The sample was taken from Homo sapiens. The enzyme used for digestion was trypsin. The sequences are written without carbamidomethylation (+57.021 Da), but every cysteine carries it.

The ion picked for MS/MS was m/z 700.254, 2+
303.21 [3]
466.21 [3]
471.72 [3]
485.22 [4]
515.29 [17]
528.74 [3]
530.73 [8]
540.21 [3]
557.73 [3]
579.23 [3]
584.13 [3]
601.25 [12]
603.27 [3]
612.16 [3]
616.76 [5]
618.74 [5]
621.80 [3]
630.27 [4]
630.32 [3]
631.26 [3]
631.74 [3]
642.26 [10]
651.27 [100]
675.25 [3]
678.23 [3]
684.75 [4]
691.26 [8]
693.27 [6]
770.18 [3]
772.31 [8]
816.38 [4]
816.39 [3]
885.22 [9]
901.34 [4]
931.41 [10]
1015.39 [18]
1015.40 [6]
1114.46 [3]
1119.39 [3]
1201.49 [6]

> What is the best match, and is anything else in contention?
S[Phospho]GDEDGEDPDKR (confident)

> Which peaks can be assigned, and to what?
303.21 y2; 515.29 y4; 630.32 y5; 816.38 y7; 931.41 y8; 466.21 y8 2+; 530.73 y9 2+; 616.76 y11 2+; 584.13 b5; 770.18 b7; 885.22 b8; 579.23 y10-H2O 2+; 651.27 prec-H3PO4 2+; 691.26 prec-H2O 2+

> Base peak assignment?
The signal at m/z 651.27 is annotated prec-H3PO4 2+: the whole peptide after loss of phosphoric acid.

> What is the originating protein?
Histone deacetylase 2 (HDAC2, Q92769), residues 394 to 405.

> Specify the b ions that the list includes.
b5, b7 and b8.